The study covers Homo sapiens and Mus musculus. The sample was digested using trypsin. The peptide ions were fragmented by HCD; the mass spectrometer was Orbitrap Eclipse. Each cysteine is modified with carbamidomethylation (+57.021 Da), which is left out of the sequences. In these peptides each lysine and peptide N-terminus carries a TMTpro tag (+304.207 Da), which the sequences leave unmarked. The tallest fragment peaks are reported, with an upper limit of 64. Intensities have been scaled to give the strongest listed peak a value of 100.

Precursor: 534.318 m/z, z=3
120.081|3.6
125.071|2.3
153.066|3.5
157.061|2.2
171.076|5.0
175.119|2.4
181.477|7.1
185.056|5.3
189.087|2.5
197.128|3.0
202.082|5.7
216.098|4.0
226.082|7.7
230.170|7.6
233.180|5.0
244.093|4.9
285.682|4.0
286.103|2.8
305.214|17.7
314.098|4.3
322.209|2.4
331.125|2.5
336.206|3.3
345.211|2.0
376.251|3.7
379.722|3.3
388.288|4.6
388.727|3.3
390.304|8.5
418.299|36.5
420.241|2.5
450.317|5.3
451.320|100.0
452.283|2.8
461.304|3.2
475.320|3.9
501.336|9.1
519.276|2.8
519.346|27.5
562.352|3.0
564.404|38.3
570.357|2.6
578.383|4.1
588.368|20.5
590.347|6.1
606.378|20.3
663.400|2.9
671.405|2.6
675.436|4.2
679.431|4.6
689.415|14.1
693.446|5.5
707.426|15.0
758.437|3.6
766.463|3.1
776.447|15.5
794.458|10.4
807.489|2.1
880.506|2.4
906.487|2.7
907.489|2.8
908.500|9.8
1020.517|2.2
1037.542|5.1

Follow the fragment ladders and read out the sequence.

The precursor has m/z 534.318 and charge 3+, which gives a neutral mass of 1599.932 Da.

y series, read from the C-terminus, beginning at water plus a proton (19.018):
y1 451.320: +432.302 = K(+304.21)
y2 564.404: +113.084 = L/I
y3 693.446: +129.042 = E
y4 807.489: +114.043 = N
Step from the final y ion to the whole peptide (MH+): 793.45 = a gap, left open

From a start of one proton (1.007), the b ions read from the N-terminal end:
b1 418.299: +417.292 = L/I with the terminal +304.21
b2 519.346: +101.047 = T
b3 606.378: +87.032 = S
b4 707.426: +101.048 = T
b5 794.458: +87.032 = S
b6 908.500: +114.042 = N
b7 1037.542: +129.042 = E
Taking water and the last b ion from MH+ leaves 545.39 = a gap that may be K(+304.21) + L/I (this step gives no order)

The matching peptide is LTSTSNELK; 1599.933 Da is its calculated mass. The mass differences alone cannot distinguish L from I.

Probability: 99%
Assigned peaks: y1 (451.320) | y2 (564.404) | b1 (418.299) | b2 (519.346) | b3-H2O (588.368) | b3 (606.378) | whole tag (305.214) | b5-H2O (776.447) | b4 (707.426) | b4-H2O (689.415) | b5 (794.458) | b6 (908.500) | b2-H2O (501.336) | a1 (390.304) | int NE-H2O (226.082) | int SN (202.082) | y3 (693.446) | b7 (1037.542) | int TS-H2O (171.076) | int NE (244.093) | a4 (679.431) | y3-H2O (675.436) | a3 (578.383) | int NE-CO (216.098) | a5 (766.463) | int SNE (331.125) | int TS (189.087) | a6 (880.506) | b7-NH3 (1020.517) | y4 (807.489)